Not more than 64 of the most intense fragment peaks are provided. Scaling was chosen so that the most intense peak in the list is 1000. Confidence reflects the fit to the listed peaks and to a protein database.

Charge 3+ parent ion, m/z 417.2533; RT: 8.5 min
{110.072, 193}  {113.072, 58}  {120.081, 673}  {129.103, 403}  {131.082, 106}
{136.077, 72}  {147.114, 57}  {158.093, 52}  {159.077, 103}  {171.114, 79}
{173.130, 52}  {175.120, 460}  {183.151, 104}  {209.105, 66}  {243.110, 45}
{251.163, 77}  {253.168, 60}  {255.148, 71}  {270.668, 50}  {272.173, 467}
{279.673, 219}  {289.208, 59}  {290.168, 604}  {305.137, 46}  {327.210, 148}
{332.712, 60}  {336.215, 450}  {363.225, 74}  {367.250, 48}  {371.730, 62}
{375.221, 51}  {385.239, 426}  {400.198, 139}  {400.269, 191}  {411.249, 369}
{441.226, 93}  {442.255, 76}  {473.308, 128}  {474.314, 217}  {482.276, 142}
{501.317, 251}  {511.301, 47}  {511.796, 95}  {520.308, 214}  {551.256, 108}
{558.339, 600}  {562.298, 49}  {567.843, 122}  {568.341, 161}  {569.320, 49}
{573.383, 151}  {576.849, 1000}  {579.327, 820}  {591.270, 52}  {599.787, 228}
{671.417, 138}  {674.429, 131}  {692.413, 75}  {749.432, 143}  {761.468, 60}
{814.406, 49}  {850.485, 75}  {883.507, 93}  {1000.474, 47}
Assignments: 131.082 is int(GT-CO); 158.093 is y1-NH3; 159.077 is int(GT); 171.114 is int(LG); 175.120 is y1; 183.151 is a2; 251.163 is y4++; 255.148 is y2-NH3; 270.668 is y5-H2O++; 272.173 is y2; 279.673 is y5++; 290.168 is b5++; 327.210 is y6-H2O++; 336.215 is y6++; 367.250 is b3; 375.221 is b7++; 400.269 is y3; 411.249 is precursor-H2O+++; 442.255 is y8++; 482.276 is int(LRPD); 501.317 is y4; 511.301 is y9-H2O++; 511.796 is y9-NH3++; 520.308 is y9++; 558.339 is y5; 562.298 is b5-NH3; 567.843 is y10-H2O++; 568.341 is y10-NH3++; 576.849 is y10++; 579.327 is b5; 671.417 is y6; 692.413 is b6; 749.432 is b7; 850.485 is b8; 883.507 is y8
Assignment: PLRPDLGTKPR 0.99
Mods: none; Chemical formula: C55H96N18O15; Calculated monoisotopic mass: 1248.7303 Da; Error: +6.2 ppm; Bond coverage: 9 of 10

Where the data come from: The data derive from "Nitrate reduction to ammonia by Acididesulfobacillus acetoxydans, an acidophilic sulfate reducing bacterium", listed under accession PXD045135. This sample is of Acididesulfobacillus acetoxydans origin. Acididesulfobacillus acetoxydans, an acidophilic sulfate reducer, was grown with nitrate or sulfate as electron acceptor to find enzymes of dissimilatory nitrate reduction to ammonium. Comparative proteomics of four biological replicates per condition was performed. Protein cleavage by trypsin. Note that the data were acquired on Orbitrap Exploris 480 with HCD fragmentation.